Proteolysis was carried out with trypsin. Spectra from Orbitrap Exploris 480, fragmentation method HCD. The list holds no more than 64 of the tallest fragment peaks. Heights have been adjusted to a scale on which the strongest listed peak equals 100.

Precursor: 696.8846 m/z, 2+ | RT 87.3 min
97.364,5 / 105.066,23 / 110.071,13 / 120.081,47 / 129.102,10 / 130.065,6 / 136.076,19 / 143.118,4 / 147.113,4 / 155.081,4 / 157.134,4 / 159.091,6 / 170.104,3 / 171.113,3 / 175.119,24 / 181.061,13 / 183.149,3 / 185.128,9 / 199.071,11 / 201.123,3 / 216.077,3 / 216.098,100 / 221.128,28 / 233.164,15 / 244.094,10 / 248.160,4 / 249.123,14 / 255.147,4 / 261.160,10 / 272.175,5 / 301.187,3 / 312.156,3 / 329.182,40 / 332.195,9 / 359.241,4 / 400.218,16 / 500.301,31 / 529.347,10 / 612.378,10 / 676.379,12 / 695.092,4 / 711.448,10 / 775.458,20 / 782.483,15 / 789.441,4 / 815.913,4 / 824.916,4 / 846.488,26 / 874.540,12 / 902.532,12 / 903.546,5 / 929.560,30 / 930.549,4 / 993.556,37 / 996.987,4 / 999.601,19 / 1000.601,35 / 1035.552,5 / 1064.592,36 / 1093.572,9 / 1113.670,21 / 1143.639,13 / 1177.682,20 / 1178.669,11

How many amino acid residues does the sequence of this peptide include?
The peptide has 13 residues.

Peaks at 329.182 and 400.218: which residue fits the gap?
The gap is 71.036, which matches alanine (A), residue mass 71.037.

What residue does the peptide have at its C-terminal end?
That is arginine (R).

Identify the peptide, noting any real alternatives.
SQLAFAVM(+15.99)GLLAR
Confidence in the match: very strong

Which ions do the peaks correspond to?
y1 at 175.119, y3 at 359.241, y5 at 529.347, y6 at 676.379, y8 at 846.488, y9 at 993.556, y10 at 1064.592, y11 at 1177.682, b2 at 216.098, b3 at 329.182, b4 at 400.218, y7-CH4SO at 711.448, y9-CH4SO at 929.560, y10-CH4SO at 1000.601, b2-NH3 at 199.071, b3-NH3 at 312.156, a3 at 301.187, int. AV-CO at 143.118, int. LA-CO at 157.134, int. AV at 171.113, int. LA at 185.128, int. LAF at 332.195, imm F at 120.081

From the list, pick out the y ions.
y1, y3, y5, y6, y8, y9, y10 and y11.

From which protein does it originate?
Oligopeptide/dipeptide ABC transporter, ATPase subunit (Pden_1325, A1B1N6), residues 47 to 59.

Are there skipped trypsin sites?
None present.